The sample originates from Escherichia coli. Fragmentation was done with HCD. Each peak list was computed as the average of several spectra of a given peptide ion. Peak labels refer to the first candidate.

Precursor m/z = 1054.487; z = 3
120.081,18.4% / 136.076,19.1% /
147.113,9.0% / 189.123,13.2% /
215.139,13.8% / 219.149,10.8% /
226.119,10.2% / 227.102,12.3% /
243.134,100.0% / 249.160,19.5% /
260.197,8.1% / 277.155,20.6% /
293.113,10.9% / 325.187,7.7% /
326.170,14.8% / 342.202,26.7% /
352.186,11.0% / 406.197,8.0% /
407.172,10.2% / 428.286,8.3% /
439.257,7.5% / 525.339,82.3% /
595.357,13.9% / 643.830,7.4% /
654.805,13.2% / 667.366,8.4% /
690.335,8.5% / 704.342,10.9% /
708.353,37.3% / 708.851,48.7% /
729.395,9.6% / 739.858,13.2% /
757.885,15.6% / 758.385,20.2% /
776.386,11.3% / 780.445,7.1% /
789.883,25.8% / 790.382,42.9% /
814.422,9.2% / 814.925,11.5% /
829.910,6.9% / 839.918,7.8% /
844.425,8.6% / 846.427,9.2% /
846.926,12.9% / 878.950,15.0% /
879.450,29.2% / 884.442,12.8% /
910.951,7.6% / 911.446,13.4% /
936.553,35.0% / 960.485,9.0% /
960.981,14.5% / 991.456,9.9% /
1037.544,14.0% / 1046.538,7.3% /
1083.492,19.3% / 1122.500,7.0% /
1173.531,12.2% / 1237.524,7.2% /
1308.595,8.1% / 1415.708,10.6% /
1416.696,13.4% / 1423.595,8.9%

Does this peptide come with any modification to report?
Yes. Modification entry: carbamidomethylation on C3, oxidation on M20 and oxidation on M23.

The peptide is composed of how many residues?
Peptide length = 28 residues.

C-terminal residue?
K (lysine).

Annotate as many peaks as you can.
[(147.113, "y1 +K"), (260.197, "y2 +L"), (428.286, "y4 +PA"), (525.339, "y5 +P"), (729.395, "y7 +GM[+15.9949]"), (844.425, "y8 +D"), (991.456, "y9 +M[+15.9949]"), (1122.500, "y10 +M"), (1237.524, "y11 +D"), (1423.595, "y13 +DA"), (407.172, "b3 +FVC[+57.0215]"), (1083.492, "b9"), (1308.595, "b11 +PQ"), (654.805, "b11(2+)"), (704.342, "b12(2+) +V"), (739.858, "b13(2+) +A"), (1173.531, "y11-64"), (219.149, "a2"), (325.187, "internal PQV"), (326.170, "internal DIP"), (120.081, "imm(F)")]

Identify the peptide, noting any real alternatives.
FVC[+57.0215]VDPHDIPQVAFIDADMM[+15.9949]DGM[+15.9949]PPALK [85%]; FVC[+57.0215]VDPHDIPQVAFIDADM[+15.9949]MDGM[+15.9949]PPALK [10%]
Positional isomers that this scan does not fully resolve.

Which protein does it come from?
Lactaldehyde reductase (fucO, P0A9S1), residues 162 to 189.

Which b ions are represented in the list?
b3, b9, b11, b12 and b13.